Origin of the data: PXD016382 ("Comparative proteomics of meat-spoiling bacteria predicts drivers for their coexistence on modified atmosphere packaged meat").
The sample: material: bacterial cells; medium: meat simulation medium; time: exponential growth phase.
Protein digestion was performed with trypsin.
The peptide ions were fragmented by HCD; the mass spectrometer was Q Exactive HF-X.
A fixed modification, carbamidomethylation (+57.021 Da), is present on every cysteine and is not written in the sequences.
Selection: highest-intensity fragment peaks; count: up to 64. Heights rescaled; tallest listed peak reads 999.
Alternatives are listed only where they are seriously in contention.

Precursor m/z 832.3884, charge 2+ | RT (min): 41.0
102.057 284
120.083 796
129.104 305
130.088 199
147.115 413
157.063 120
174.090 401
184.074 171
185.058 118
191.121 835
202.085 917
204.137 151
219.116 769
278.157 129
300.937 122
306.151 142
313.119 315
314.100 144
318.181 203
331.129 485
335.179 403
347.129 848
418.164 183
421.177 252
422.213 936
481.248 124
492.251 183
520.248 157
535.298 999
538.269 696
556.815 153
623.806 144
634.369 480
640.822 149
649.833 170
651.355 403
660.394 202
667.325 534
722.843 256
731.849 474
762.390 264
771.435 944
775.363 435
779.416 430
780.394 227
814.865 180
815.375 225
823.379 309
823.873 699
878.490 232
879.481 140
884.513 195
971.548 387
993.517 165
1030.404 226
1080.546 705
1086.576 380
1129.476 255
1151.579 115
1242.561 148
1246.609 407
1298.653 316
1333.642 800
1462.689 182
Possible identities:
1. NSESCDSIHVLSGMK (prob. 99%)
Molecular formula: C66H110N20O26S2
Theoretical neutral mass: 1662.7342 Da
Mass error: +16.9 ppm
Matched intensity: 59%
Cleavages seen: 14 of 14
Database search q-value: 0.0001
Observed mass: 1662.762 Da
Explained peaks: 102.057 immonium E; 129.104 y1-H2O; 130.088 y1-NH3; 147.115 y1; 174.090 a2; 184.074 b2-H2O; 185.058 b2-NH3; 202.085 b2; 278.157 y2; 313.119 b3-H2O; 314.100 b3-NH3; 331.129 b3; 335.179 y3; 418.164 b4; 422.213 y4; 535.298 y5; 623.806 y11²⁺; 634.369 y6; 667.325 y12²⁺; 722.843 y13-H2O²⁺; 731.849 y13²⁺; 771.435 y7; 775.363 y14²⁺; 823.379 p-H2O²⁺; 823.873 p-NH3²⁺; 884.513 y8; 971.548 y9; 1030.404 b9; 1086.576 y10; 1129.476 b10; 1242.561 b11; 1246.609 y11; 1333.642 y12; 1462.689 y13